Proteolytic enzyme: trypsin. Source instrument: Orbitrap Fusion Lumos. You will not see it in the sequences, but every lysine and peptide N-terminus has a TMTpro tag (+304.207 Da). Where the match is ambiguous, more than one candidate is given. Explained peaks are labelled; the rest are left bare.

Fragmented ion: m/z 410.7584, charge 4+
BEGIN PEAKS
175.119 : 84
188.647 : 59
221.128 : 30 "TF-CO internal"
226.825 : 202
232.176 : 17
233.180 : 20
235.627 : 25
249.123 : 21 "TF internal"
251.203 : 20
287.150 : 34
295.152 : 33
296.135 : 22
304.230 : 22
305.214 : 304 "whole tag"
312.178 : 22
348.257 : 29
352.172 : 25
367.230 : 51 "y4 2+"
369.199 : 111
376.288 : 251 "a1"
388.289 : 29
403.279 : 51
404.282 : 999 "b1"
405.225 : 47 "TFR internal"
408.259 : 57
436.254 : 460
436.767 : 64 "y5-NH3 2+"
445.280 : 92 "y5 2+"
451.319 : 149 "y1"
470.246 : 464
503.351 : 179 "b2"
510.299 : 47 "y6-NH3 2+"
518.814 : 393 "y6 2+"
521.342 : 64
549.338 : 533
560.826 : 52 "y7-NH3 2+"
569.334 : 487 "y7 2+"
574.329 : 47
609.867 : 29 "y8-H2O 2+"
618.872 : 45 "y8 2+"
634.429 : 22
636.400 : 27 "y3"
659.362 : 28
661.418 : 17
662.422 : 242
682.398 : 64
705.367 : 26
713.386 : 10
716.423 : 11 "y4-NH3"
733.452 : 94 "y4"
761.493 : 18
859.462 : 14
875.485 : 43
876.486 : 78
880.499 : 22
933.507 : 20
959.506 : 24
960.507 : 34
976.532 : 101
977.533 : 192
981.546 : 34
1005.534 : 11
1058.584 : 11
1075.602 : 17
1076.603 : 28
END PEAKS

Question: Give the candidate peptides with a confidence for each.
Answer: VVTFRPGQK (prob. 99%)
Apparently also in the isolation window: MILVTGHR (3+, m/z 410.91): 175.119 [y1]; 312.178 [y2]; 369.199 [y3]; 470.246 [y4]; 549.338 [b2]; 662.422 [b3]; 682.398 [y6]; 761.493 [b4]